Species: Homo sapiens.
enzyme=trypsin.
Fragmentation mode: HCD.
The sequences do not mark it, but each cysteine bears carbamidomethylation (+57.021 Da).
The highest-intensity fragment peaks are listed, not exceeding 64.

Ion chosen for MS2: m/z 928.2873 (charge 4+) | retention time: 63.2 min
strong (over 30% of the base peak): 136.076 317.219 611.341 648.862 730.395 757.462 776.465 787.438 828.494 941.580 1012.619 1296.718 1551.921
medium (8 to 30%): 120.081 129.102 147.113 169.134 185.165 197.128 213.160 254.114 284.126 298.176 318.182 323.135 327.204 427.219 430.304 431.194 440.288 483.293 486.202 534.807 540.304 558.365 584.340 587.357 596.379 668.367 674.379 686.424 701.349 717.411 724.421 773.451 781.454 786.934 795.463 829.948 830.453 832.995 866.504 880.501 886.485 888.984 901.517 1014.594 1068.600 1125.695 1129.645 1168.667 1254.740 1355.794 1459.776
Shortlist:
1. VIAQALKTQDVEYIFGIVGIPVTEIAIAAQQLGIK	very high
Monoisotopic mass: 3709.1070 Da
Bond coverage: 23 of 34
Precursor neutral mass: 3709.120 Da
What each peak is: 120.081: imm F | 129.102: y1-H2O | 136.076: imm Y | 147.113: y1 | 169.134: int(PV-CO) | 185.165: a2 | 197.128: int(PV) | 213.160: b2 | 298.176: int(PVT) | 317.219: y3 | 318.182: int(IFG) | 327.204: int(GIVG) | 427.219: int(PVTE) | 430.304: y4 | 483.293: b5 | 534.807: b10 2+ | 540.304: int(PVTEI) | 558.365: y5 | 584.340: b11 2+ | 596.379: b6 | 611.341: int(PVTEIA) | 648.862: b12 2+ | 686.424: y6 | 730.395: b13 2+ | 757.462: y7 | 776.465: y15 2+ | 786.934: b14 2+ | 787.438: b14 2+ iso1 | 828.494: y8 | 832.995: y16 2+ | 888.984: b16 2+ | 941.580: y9 | 1012.619: y10 | 1068.600: b10 | 1125.695: y11 | 1254.740: y12 | 1296.718: b12 | 1355.794: y13 | 1459.776: b13 | 1551.921: y15